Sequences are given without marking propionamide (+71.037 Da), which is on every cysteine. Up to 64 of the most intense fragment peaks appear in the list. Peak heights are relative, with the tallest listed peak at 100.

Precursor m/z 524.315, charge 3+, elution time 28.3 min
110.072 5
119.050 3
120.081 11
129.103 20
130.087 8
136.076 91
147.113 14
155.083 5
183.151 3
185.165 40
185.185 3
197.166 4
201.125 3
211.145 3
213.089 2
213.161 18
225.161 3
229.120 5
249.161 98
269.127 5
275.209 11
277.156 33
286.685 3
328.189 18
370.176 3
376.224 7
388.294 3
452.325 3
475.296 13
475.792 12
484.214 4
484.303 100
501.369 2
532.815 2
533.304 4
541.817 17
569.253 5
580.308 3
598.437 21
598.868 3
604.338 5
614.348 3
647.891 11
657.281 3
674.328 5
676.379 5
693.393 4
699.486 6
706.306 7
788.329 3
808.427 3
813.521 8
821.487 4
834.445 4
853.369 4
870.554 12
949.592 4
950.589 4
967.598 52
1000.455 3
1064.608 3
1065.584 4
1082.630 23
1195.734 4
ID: YIVIDPGNTPLIKK (confidence 99%)
Modifications: none
Formula: C74H123N17O20
Calculated monoisotopic mass: 1569.9130 Da
Backbone bonds with an ion: 12 of 13
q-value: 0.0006
Protein match: DNA-directed RNA polymerase subunit beta' (rpoC, A0A1M6LZ86)
Precursor neutral mass: 1569.923 Da
Stretches of unproven order: Y1-I2
Fragment matches:
ion	m/z
y(1)-H2O	129.103
y(1)-NH3	130.087
immonium Y	136.076
y(1)	147.113
internal PG	155.083
internal PL-CO	183.151
internal IV-CO	185.165
internal ID-CO	201.125
internal PL	211.145
internal DP	213.089
internal IV	213.161
internal ID	229.120
a(2)	249.161
internal PGN	269.127
y(2)	275.209
b(2)	277.156
internal VID	328.189
internal PGNT	370.176
b(3)	376.224
y(3)	388.294
internal PLIK	452.325
y(9)-H2O²⁺	475.296
y(9)-NH3²⁺	475.792
y(9)²⁺	484.303
y(4)	501.369
y(10)-H2O²⁺	532.815
y(10)-NH3²⁺	533.304
y(10)²⁺	541.817
internal PGNTPL	580.308
y(5)	598.437
b(5)	604.338
y(12)²⁺	647.891
y(6)	699.486
y(7)	813.521
y(8)	870.554
y(9)-H2O	949.592
y(9)-NH3	950.589
y(9)	967.598
y(10)-H2O	1064.608
y(10)-NH3	1065.584
y(10)	1082.630
y(11)	1195.734

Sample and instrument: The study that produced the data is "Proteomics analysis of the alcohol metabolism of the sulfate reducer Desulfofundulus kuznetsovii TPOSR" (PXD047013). Organism(s): Desulfofundulus sp. TPOSR. Recorded for this sample: strain: TPOSR (DSM 110707); genome: GCF_011393055.1; material: cells; treatment: lactate (20 mM) as electron donor; time: mid-exponential phase. Digestion was done with trypsin. Mass spectrometer: Orbitrap Exploris 480. Fragmentation method: HCD.